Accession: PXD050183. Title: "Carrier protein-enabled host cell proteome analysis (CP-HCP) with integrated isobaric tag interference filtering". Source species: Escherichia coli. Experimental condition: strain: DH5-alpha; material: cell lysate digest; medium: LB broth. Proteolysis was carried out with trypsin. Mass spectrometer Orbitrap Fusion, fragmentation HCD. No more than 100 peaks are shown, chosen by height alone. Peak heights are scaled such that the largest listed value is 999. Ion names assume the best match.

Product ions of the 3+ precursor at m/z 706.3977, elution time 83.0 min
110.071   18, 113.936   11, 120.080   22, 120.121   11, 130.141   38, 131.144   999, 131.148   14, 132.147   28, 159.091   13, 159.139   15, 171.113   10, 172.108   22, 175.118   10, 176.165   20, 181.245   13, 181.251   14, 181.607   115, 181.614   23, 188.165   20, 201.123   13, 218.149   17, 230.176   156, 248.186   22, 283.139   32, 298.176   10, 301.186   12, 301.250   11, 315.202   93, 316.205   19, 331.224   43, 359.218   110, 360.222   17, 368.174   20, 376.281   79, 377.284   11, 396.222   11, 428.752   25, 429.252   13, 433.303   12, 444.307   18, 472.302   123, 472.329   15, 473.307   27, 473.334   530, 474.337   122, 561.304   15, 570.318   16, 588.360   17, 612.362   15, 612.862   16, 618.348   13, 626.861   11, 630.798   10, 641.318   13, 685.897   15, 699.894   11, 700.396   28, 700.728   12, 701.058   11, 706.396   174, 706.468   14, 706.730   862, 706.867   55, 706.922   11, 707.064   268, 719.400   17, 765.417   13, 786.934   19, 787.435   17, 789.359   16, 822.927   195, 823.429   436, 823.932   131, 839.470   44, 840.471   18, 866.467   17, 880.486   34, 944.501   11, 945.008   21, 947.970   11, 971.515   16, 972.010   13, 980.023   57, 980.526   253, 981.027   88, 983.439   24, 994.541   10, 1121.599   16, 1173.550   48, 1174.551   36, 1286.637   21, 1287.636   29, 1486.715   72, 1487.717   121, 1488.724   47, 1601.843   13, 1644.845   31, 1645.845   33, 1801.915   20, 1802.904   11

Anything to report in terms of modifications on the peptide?
Yes. Modification(s): a TMT 6/10/11-plex tag on the N-terminus and a TMT 6/10/11-plex tag on K14.

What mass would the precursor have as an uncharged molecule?
2116.171 Da, i.e. (m/z − 1.00728) × 3.

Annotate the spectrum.
ion	m/z
y(1)+	376.281
y(2)+	473.334
y(3)+	588.360
y(4)+	719.400
y(5)+	866.467
y(12)++	823.429
b(1)+	359.218
b(2)+	472.302
b(4)+	700.396
b(5)++	428.752
b(10)++	699.894
b(11)++	765.417
b(12)+	1644.845
b(12)++	822.927
b(5)-NH3+	839.470
b(8)-NH3+	1121.599
b(8)-NH3++	561.304
a(1)+	331.224
a(2)+	444.307
prec+++	706.396
PGQ internal	283.139
immonium F	120.080
reporter ion	130.141
reporter ion	131.144
reporter ion	131.148
reporter ion iso1	132.147
b(1)+ iso1	360.222
y(1)+ iso1	377.284
b(5)++ iso1	429.252
b(2)+ iso1	473.307
y(2)+ iso1	474.337
y(12)++ iso1	823.932
b(5)-NH3+ iso1	840.471
b(12)+ iso1	1645.845

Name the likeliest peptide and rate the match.
(+229.16)-EIPMRPGQLFMDPK(+229.16)
Chance of being right: 0.99

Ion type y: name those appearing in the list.
y1, y2, y3, y4, y5 and y12.

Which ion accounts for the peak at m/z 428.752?
The peak at m/z 428.752 is b(5)++: the first 5 residues (EIPMR), charge 2+.